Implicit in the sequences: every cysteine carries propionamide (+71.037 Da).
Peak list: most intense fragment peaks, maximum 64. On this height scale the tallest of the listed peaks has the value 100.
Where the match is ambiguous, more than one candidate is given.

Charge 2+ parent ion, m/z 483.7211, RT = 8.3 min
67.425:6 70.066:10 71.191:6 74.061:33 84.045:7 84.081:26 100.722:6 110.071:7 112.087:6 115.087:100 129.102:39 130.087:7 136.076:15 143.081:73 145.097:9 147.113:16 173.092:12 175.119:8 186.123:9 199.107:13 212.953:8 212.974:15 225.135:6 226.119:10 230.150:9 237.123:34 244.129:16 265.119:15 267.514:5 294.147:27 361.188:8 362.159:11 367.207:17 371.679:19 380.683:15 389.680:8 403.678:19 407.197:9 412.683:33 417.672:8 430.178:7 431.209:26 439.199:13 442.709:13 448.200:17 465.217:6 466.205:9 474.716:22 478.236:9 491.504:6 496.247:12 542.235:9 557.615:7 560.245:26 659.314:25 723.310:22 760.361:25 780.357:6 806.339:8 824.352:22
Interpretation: AATYEHM(ox)K
Conf.: high, 99%
Modifications: oxidation on M7 | Precursor error: -0.0 ppm | Bonds covered: 7 of 7 | Organism: Bos taurus | Specificity: one end was not made by the enzyme
Labelled peaks: y1 +K at 147.113, y2 +M(ox) at 294.147, y3 +H at 431.209, y4 +E at 560.245, y5 +Y at 723.310, y5++ at 362.159, y6 +T at 824.352, y6++ at 412.683, y7++ +A at 448.200, b2 +AA at 143.081, b3 +T at 244.129, b4 +Y at 407.197, y1-H2O at 129.102, y1-NH3 at 130.087, y2-CH4SO at 230.150, y3-CH4SO at 367.207, y4-CH4SO at 496.247, y4-H2O at 542.235, y5-CH4SO at 659.314, y6-CH4SO at 760.361, y6-H2O at 806.339, y6-CH4SO++ at 380.683, y6-H2O++ at 403.678, y7-H2O++ at 439.199, b3-H2O at 226.119, a2 at 115.087, precursor-H2O++ at 474.716, int AT-CO at 145.097, int AT at 173.092, int TY-CO at 237.123, int TY at 265.119, immonium T at 74.061, immonium E-H2O at 84.045, immonium K-NH3 at 84.081, immonium H at 110.071, immonium Y at 136.076

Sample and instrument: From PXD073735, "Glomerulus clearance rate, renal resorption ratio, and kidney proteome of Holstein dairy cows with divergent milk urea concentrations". Organism(s): Bos taurus. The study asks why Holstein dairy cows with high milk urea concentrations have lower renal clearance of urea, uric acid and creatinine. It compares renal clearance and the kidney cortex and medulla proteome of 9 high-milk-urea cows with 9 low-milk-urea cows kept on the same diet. The peptides result from digestion with trypsin. The experiment used Q Exactive HF as its mass spectrometer.